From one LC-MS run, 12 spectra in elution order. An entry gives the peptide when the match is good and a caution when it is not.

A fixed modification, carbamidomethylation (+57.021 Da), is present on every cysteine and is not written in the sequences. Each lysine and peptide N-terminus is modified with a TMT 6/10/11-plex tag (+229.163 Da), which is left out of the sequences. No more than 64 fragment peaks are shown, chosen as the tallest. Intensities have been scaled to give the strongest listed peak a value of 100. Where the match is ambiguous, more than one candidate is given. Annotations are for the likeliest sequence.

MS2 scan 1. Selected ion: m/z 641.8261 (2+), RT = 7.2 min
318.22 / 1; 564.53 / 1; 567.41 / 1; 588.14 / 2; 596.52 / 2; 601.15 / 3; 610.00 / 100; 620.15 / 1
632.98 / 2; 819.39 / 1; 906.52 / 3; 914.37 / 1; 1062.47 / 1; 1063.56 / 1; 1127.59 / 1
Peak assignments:
632.98 prec-H2O++
906.52 y8
Assignment: M[+15.9949]SQAATICR
Certainty: 90%
Alternative assignments: none found
Formula: C48[13C]4H92N15[15N]O17S2
Matched intensity: 4%
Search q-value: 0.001
Precursor neutral mass: 1281.638 Da
Specificity: one end was not made by the enzyme
Stretches of unproven order: S2-R9

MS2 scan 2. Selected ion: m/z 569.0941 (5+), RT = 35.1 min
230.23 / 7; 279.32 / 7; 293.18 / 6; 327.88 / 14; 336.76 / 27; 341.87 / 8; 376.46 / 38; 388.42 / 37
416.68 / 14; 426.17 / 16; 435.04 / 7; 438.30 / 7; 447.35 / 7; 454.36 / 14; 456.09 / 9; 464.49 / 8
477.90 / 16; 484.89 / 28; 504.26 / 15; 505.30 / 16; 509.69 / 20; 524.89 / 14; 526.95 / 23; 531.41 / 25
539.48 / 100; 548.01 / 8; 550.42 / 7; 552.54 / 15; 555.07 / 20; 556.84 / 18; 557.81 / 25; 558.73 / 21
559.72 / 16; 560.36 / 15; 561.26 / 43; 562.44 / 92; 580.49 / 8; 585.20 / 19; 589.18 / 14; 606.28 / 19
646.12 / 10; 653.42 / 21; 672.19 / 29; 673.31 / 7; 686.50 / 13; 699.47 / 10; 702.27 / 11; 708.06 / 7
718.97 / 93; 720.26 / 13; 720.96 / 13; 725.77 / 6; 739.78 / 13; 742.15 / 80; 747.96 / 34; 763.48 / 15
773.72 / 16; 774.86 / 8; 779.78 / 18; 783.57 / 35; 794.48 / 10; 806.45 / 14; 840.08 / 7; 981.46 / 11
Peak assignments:
341.87 b4++
376.46 y1
426.17 b10+++ or a2
454.36 b2
464.49 b11+++
505.30 y2
524.89 b8++
606.28 y3
725.77 y10++
783.57 y11++ or b5
806.45 y5
840.08 y12++
Assignment: SHVETAGHNIDTCFHVSITEK at M+1
Certainty: 98%
Alternative assignments: none found
Formula: C117[13C]8H196N32[15N]2O39S
Matched intensity: 15%
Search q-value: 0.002
Precursor neutral mass: 2840.434 Da (M+1 peak)
Stretches of unproven order: S1-H2, V3-E4, T5-H8, I10-D11, T12-V16, S17-I18

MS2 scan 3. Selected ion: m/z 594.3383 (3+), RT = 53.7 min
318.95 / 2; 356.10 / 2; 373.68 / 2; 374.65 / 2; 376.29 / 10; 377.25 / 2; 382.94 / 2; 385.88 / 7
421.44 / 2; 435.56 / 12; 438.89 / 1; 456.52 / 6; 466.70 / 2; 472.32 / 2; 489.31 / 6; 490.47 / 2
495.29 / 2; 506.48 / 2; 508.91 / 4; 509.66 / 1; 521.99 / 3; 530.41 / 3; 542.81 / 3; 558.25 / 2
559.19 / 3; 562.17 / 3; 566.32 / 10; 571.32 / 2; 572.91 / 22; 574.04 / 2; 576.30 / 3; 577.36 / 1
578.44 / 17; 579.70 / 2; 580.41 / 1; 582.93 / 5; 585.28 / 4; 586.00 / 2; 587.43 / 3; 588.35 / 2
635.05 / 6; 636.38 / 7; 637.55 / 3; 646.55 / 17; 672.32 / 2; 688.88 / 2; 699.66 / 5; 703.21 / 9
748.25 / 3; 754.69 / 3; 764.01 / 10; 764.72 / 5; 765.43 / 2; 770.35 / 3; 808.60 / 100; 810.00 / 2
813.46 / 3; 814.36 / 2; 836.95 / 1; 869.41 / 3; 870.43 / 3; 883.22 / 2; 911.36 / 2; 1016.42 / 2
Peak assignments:
376.29 y1
377.25 y1 iso1
435.56 b5++
489.31 y2
490.47 y2 iso1
508.91 b6++
572.91 b7++
636.38 y3
637.55 y3 iso1
646.55 b8++
703.21 b9++
770.35 b4
869.41 b5
Assignment: HFQQVFQM[+15.9949]LK at M+1
Certainty: 98%
Alternative assignments: none found
Formula: C77[13C]8H132N18[15N]2O19S
Matched intensity: 28%
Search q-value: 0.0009
Precursor neutral mass: 1779.993 Da (M+1 peak)
Stretches of unproven order: H1-Q4

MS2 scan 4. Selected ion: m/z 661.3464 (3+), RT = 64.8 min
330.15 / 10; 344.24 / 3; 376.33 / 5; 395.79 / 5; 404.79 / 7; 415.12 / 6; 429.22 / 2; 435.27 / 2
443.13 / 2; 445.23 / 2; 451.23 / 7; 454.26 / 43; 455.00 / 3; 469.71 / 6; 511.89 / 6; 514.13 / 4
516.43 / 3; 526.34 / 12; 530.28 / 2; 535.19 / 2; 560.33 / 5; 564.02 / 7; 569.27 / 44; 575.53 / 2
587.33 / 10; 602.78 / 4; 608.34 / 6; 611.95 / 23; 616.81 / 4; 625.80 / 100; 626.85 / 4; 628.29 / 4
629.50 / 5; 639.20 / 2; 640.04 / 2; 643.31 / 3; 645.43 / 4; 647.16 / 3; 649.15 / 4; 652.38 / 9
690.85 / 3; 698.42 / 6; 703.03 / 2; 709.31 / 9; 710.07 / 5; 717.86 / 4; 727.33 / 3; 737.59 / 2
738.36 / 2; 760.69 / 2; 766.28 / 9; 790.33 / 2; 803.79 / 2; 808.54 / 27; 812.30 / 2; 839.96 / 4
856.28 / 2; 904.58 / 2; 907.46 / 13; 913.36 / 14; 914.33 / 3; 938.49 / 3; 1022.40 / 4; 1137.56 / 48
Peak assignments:
330.15 a1
451.23 y3
526.34 b9-H2O++
569.27 b4-H2O
587.33 b4
698.42 y12++
709.31 y5-H2O
727.33 y5
766.28 b13++
812.30 b6
856.28 y6
913.36 y7
914.33 y7 iso1
Assignment: QTGAPQGSLGEYLFER
Certainty: 99%
Alternative assignments: none found
Formula: C85[13C]4H137N22[15N]O28
Matched intensity: 24%
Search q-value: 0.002
Precursor neutral mass: 1981.017 Da
Specificity: one end was not made by the enzyme
Stretches of unproven order: Q1-A4, P5-Q6, G7-L9, Y12-L13, F14-R16

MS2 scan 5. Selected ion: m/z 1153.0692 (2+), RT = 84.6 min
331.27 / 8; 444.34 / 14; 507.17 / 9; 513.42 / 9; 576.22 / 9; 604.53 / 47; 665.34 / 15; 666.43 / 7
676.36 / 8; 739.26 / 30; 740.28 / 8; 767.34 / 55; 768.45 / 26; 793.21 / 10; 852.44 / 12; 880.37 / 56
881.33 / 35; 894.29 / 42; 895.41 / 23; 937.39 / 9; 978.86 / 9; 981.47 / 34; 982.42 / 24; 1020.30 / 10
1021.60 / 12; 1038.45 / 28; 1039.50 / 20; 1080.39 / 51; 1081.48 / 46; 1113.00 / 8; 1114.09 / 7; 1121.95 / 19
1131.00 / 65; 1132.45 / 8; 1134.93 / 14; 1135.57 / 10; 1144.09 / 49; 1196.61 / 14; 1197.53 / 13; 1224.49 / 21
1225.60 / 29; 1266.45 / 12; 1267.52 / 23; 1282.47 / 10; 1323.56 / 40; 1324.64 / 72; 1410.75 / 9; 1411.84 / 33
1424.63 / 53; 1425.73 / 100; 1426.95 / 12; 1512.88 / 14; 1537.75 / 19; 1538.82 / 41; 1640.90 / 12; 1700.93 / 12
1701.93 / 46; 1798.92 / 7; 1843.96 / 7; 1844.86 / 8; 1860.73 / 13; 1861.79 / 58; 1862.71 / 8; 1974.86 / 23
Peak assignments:
331.27 b1
444.34 b2
507.17 y5
576.22 a3
665.34 y7
666.43 y7 iso1
739.26 a4
767.34 b4
768.45 b4 iso1
793.21 y8
852.44 a5
880.37 b5
881.33 b5 iso1
894.29 y9
895.41 y9 iso1
981.47 b6
982.42 b6 iso1
1038.45 b7
1039.50 b7 iso1
1080.39 y11
1196.61 a8
1224.49 b8
1266.45 y12
1323.56 y13
1410.75 b10
1424.63 y14
1537.75 y15
1700.93 y16
1860.73 y17
Assignment: TICYITGWGETQGTFGAGR at M+1
Certainty: 55%
Alternative assignments: TICYITGWGETQ[+0.9840]GTFGAGR [40%]
Deamidation and a 13C precursor both add about 1 Da.
Precursor neutral mass: 2304.124 Da (M+1 peak)

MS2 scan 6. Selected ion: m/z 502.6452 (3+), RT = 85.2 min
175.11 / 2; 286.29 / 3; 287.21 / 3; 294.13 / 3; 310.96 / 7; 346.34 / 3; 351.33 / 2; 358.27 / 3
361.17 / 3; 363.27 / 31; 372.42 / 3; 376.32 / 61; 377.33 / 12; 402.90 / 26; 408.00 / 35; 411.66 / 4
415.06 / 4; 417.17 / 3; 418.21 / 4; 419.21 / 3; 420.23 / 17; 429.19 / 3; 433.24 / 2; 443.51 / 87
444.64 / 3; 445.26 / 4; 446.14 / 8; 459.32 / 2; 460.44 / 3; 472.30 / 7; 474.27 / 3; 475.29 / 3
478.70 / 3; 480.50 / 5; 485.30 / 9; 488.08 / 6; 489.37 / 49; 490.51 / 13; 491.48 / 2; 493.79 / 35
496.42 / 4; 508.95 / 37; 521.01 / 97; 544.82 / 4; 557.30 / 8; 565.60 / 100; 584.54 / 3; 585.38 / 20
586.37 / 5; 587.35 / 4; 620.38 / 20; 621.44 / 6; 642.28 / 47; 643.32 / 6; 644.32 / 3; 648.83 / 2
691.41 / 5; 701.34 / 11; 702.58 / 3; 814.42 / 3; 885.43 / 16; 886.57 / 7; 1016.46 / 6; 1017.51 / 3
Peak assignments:
351.33 b5++
358.27 y1-H2O
376.32 y1
377.33 y1 iso1
402.90 y5++
408.00 b6++
443.51 b7++
445.26 a3
460.44 y6++
472.30 y2-NH3
489.37 y2
490.51 y2 iso1
508.95 b8++
565.60 b9++
620.38 y3
621.44 y3 iso1
691.41 y4
701.34 b5
814.42 b6
885.43 b7
886.57 b7 iso1
1016.46 b8
1017.51 b8 iso1
Assignment: TAALDIAMIK at M+1
Certainty: 99%
Alternative assignments: none found
Formula: C62[13C]8H123N13[15N]2O18S
Matched intensity: 57%
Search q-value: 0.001
Precursor neutral mass: 1504.914 Da (M+1 peak)
Stretches of unproven order: T1-L4

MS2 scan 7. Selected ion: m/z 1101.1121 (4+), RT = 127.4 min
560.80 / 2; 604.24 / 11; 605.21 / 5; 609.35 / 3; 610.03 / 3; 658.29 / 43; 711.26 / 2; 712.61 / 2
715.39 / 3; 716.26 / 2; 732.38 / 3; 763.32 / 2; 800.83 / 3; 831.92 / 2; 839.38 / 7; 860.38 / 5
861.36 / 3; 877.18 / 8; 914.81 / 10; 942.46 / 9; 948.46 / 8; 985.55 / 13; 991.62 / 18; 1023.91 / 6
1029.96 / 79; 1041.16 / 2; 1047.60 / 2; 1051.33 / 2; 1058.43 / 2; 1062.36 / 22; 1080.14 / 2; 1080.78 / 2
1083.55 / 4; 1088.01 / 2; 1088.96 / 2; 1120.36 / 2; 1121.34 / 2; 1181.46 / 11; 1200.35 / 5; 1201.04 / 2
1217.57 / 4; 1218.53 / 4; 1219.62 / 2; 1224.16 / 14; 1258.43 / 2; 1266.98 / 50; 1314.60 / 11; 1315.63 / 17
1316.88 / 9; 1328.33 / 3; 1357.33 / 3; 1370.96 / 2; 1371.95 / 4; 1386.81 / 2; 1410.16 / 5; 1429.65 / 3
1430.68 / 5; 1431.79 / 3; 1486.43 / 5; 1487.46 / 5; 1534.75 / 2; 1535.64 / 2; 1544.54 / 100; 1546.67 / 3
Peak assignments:
604.24 y6
605.21 y6 iso1
609.35 y12++
658.29 y13++
732.38 y7
860.38 y9
861.36 y9 iso1
1217.57 y12
1314.60 y13
1370.96 b20++
1429.65 y14
Assignment: SKPPKPQVLPDSGGPLIDLLTEDPPPYGAQPSSSAR at M+2
Certainty: 90%
Alternative assignments: none found
Formula: C189[13C]12H323N46[15N]3O60
Matched intensity: 16%
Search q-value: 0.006
Precursor neutral mass: 4400.419 Da (M+2 peak)
Stretches of unproven order: S1-L20, T21-E22, P25-Y27, G28-A29, P31-R36

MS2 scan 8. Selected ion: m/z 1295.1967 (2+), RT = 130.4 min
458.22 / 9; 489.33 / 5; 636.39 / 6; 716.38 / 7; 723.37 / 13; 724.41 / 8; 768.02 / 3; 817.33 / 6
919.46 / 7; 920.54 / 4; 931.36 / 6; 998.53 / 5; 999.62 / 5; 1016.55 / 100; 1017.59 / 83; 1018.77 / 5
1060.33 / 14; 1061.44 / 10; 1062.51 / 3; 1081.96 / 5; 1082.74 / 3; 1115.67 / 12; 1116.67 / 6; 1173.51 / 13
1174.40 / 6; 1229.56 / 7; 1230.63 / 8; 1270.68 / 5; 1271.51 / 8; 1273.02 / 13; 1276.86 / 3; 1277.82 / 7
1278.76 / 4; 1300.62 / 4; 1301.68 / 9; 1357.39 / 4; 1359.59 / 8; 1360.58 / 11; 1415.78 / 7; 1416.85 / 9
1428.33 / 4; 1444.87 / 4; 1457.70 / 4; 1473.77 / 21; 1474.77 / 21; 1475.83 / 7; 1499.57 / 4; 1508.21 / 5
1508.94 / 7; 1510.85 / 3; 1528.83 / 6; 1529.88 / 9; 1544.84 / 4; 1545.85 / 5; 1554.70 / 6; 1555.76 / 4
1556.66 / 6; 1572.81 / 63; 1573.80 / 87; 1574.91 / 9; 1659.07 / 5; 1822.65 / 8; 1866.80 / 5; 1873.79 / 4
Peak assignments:
458.22 b2
489.33 y2
636.39 y3
716.38 b4
723.37 y4
724.41 y4 iso1
817.33 b5
919.46 y6
920.54 y6 iso1
931.36 b6
998.53 y7-H2O
1016.55 y7
1060.33 b7
1061.44 b7 iso1
1115.67 y8
1116.67 y8 iso1
1173.51 b8
1174.40 b8 iso1
1229.56 y9
1270.68 b9-H2O
1271.51 b9-NH3
1300.62 y10
1359.59 b10
1415.78 y11
1473.77 b11
1474.77 b11 iso1
1510.85 y12-H2O
1528.83 y12
1554.70 b12-H2O
1572.81 b12
Assignment: LDEETNELDANVPPVSFLK at M+1
Certainty: 65%
Alternative assignments: LDEETNELDAN[+0.9840]VPPVSFLK [35%]
Deamidation and a 13C precursor both add about 1 Da.
Precursor neutral mass: 2588.379 Da (M+1 peak)

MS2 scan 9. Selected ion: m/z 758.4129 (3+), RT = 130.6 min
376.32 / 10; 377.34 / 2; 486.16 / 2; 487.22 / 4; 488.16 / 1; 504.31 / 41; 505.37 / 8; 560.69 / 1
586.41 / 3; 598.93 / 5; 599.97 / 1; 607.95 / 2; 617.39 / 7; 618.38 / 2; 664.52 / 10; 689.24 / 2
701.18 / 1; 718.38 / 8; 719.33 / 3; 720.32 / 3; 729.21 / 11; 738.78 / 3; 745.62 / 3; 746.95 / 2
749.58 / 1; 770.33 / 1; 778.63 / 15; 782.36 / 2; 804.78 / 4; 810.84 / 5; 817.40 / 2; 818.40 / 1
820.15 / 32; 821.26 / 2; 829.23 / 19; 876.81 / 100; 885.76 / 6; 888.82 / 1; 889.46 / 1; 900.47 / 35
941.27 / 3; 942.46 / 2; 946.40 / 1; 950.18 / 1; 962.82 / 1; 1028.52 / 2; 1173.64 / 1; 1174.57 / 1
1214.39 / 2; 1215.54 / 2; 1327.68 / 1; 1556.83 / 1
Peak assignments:
376.32 y1
377.34 y1 iso1
486.16 y2-H2O
487.22 y2-NH3
488.16 y2-NH3 iso1
504.31 y2
505.37 y2 iso1
598.93 b8-H2O++
607.95 b8++
617.39 y3
618.38 y3 iso1
664.52 b9++
718.38 y4
729.21 b10++
778.63 b11++
829.23 b12++
876.81 y13++
885.76 b13++
1028.52 b7
1327.68 b9
Assignment: YENTGFSWLEVTIQK
Certainty: 99%
Alternative assignments: none found
Formula: C100[13C]8H163N21[15N]2O30
Matched intensity: 68%
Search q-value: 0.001
Precursor neutral mass: 2272.217 Da
Stretches of unproven order: Y1-E2, N3-S7

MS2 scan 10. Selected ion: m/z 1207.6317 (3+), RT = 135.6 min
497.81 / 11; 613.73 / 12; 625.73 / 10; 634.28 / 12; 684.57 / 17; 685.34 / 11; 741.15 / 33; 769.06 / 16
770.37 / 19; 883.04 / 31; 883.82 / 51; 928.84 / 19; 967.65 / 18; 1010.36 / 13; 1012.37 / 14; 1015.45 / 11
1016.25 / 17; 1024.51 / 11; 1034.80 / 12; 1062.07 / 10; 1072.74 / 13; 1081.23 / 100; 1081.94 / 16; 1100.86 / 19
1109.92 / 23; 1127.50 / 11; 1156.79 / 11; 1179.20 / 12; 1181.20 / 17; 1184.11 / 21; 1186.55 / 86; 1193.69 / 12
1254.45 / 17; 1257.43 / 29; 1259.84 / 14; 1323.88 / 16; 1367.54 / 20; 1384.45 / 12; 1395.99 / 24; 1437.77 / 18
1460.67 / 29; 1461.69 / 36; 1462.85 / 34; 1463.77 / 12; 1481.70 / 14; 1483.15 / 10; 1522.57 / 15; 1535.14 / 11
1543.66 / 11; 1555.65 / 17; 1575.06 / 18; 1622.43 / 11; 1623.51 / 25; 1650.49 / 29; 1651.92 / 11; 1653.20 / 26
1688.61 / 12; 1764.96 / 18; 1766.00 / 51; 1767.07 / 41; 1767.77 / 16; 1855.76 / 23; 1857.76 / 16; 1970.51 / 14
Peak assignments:
634.28 b3
684.57 b9++
741.15 b10++
883.82 b13++
928.84 y15++
967.65 b15++
1012.37 b6
1015.45 b16-H2O++
1024.51 b16++
1062.07 y18-H2O++
1081.23 b17++
1109.92 b18++
1127.50 y19++
1367.54 b9
1384.45 b23++
1460.67 y11
1522.57 b25++
1555.65 y12-H2O
1623.51 b27++
1766.00 b13
1767.07 b13 iso1
1855.76 y15
Assignment: FQEHLQLQNLGIN[+0.9840]PANIGFSTLTM[+15.9949]ESDK
Certainty: 45%
Alternative assignments: FQEHLQLQ[+0.9840]NLGINPANIGFSTLTM[+15.9949]ESDK [15%]; FQEHLQLQN[+0.9840]LGINPANIGFSTLTM[+15.9949]ESDK [10%]; FQEHLQLQNLGINPAN[+0.9840]IGFSTLTM[+15.9949]ESDK [10%]; something else [20%]
The fragments leave the site open.
Precursor neutral mass: 3619.873 Da

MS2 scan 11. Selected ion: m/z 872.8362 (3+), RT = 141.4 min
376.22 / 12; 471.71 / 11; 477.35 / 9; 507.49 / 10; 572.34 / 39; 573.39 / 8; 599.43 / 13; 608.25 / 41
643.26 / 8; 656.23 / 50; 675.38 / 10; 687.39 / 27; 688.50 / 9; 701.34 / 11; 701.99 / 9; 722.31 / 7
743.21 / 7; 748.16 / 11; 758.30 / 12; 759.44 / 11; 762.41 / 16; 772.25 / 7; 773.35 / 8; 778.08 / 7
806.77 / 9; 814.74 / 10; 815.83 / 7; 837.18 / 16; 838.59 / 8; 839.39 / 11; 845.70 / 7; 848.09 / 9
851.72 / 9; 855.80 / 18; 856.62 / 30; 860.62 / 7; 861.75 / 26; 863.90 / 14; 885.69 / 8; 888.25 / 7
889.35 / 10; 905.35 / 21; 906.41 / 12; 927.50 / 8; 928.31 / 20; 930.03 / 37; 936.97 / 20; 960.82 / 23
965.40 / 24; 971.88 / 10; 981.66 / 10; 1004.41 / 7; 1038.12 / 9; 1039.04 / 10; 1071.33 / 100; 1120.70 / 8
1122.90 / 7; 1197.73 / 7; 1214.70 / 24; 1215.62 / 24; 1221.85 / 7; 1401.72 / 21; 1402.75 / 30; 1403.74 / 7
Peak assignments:
376.22 y1
572.34 y3
573.39 y3 iso1
608.25 y9++
687.39 y4
688.50 y4 iso1
701.34 b5 or b12++
758.30 y5
855.80 b15++
885.69 b7
905.35 y6
906.41 y6 iso1
1004.41 y7
1071.33 b19++
1120.70 b20++
1197.73 y9-NH3
1214.70 y9
1401.72 b12
Assignment: GVTITALGADCIPIVFADPVK at M+1
Certainty: 99%
Alternative assignments: none found
Formula: C114[13C]8H201N25[15N]2O33S
Matched intensity: 38%
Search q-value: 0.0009
Precursor neutral mass: 2615.487 Da (M+1 peak)
Stretches of unproven order: G1-L7, G8-I12, P13-I14

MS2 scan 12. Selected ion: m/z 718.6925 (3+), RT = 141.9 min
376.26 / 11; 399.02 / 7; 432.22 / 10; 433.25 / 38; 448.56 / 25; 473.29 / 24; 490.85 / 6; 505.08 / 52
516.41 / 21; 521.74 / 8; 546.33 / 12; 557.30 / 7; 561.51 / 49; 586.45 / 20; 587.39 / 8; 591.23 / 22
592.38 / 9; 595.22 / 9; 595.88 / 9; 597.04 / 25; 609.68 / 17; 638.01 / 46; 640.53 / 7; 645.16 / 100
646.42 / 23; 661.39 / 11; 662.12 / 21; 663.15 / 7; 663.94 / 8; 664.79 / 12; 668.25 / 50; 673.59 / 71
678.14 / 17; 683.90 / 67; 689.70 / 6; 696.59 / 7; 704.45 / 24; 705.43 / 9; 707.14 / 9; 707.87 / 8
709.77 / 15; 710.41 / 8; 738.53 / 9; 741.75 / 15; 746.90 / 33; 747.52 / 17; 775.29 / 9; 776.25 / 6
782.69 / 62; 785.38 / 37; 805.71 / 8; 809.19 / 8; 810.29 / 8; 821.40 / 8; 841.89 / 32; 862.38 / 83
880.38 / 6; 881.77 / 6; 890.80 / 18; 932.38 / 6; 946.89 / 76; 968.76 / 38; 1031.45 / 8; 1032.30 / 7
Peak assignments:
591.23 y5 or b3
638.01 b9++
662.12 y6
663.15 y6 iso1
673.59 b10++
704.45 b4
705.43 b4 iso1
746.90 b11++
782.69 b12++
809.19 y7
880.38 y8
932.38 b6
968.76 b15++
1031.45 b7
Assignment: DMDLIDVNEAFAPQFLS
Certainty: 90%
Alternative assignments: none found
Formula: C94[13C]4H149N20[15N]O31S
Matched intensity: 26%
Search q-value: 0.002
Precursor neutral mass: 2153.056 Da
Specificity: one end was not made by the enzyme
Stretches of unproven order: D1-L4, I5-D6, N8-E9, P13-F15, L16-S17

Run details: Species: Mus musculus. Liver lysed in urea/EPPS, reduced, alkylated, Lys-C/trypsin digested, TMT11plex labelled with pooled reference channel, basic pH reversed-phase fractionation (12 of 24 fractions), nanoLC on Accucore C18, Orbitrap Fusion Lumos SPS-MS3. Experimental condition: material: liver; strain: Collaborative Cross inbred strains (mixed); mixed: 10 Collaborative Cross mice of both sexes plus pooled reference channel. Proteins were cut into peptides with trypsin. Acquired on Orbitrap Fusion Lumos with CID. Expect fragment mass errors of up to 0.5 m/z.